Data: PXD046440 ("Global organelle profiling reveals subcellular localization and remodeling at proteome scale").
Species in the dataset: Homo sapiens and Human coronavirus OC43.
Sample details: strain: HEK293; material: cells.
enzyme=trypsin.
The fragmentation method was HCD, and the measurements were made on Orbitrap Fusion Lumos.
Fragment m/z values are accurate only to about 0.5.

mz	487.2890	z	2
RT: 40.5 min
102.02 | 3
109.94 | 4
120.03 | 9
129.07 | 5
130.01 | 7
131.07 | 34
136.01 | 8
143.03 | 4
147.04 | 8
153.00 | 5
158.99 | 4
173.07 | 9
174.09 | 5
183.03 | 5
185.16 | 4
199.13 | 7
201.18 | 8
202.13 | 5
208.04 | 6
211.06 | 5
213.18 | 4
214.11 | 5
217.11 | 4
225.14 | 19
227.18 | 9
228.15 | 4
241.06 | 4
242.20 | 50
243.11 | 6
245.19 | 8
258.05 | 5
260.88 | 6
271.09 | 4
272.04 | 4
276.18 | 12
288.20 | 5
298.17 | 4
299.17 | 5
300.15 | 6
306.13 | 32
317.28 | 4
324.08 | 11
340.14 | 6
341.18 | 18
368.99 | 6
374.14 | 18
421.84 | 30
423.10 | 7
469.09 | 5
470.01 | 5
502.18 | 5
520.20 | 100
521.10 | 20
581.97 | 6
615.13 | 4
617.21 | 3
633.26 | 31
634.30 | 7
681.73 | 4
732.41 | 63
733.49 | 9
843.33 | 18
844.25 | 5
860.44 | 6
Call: LQVLPFEK - 0.99
Mods: none
Theoretical neutral mass: 972.5644 Da
Explained intensity: 61%
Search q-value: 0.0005
Observed mass: 972.563 Da
Order not fixed by the main ion series: none
Peak annotations:
120.03,Imm-F
129.07,y(1)-H2O+
130.01,y(1)-NH3+
147.04,y(1)+
214.11,a(2)+
225.14,b(2)-NH3+
242.20,b(2)+
258.05,y(2)-H2O+
276.18,y(2)+
324.08,b(3)-NH3+
341.18,b(3)+
421.84,y(7)-H2O++
423.10,y(3)+
502.18,y(4)-H2O+
520.20,y(4)+
521.10,y(4)+ M+1
633.26,y(5)+
634.30,y(5)+ M+1
732.41,y(6)+
733.49,y(6)+ M+1
843.33,y(7)-NH3+
844.25,y(7)-NH3+ M+1
860.44,y(7)+